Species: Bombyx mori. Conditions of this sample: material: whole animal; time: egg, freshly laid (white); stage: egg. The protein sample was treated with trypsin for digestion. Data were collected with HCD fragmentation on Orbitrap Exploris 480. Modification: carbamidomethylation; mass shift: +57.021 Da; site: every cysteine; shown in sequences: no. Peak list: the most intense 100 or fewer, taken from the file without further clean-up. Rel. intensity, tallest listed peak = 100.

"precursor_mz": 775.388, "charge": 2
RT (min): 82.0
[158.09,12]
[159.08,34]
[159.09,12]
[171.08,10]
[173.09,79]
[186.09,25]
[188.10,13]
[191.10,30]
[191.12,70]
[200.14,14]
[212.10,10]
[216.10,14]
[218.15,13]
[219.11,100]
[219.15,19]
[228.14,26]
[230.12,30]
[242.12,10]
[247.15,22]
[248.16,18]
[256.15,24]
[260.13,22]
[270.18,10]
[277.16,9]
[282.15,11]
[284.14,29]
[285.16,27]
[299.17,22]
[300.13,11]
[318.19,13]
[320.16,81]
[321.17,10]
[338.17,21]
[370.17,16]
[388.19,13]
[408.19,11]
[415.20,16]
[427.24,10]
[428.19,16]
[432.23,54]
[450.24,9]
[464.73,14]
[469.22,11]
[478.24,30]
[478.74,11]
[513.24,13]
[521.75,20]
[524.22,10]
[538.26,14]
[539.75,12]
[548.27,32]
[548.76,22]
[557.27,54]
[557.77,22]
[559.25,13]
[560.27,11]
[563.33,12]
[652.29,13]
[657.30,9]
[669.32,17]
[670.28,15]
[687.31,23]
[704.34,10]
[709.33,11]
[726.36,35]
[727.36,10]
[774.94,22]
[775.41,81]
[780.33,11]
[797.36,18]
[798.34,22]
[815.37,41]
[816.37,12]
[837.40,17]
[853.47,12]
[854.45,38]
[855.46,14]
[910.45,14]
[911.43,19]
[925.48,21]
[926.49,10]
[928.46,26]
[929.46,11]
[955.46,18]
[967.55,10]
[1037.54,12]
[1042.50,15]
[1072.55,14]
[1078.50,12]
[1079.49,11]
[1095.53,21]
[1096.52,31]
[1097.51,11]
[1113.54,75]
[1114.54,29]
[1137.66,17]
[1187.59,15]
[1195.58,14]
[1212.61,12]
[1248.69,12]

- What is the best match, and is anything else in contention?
  SATQGNQQINAVFAT [0.99]

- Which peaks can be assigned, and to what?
  b2 159.08
y2-H2O 173.09
y2 191.10
b3-H2O 242.12
b3 260.13
int. NAV 285.16
int. INA 299.17
int. QGN 300.13
int. AVF 318.19
y3-H2O 320.16
y3-H2O 13C 321.17
y3 338.17
b4-H2O 370.17
b4 388.19
int. QGNQ 428.19
int. NAVF 432.23
b6 559.25
b7-NH3 670.28
b7 687.31
b8-H2O 797.36
b8-NH3 798.34
b8 815.37
b8 13C 816.37
b9-H2O 910.45
b9-NH3 911.43
b9 928.46
b9 13C 929.46
b10 1042.50
b11-H2O 1095.53
b11-NH3 1096.52
b11-NH3 13C 1097.51
b11 1113.54
b11 13C 1114.54
b12-NH3 1195.58
b12 1212.61

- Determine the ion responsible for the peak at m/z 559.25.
  m/z 559.25 corresponds to b6, i.e. the first 6 residues (SATQGN), charge 1+.

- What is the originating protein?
  Vitellogenin (VG, Q27309), residues 1242 to 1256 (not unique: other genes encoding it, 1).

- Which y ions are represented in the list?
  y2 and y3.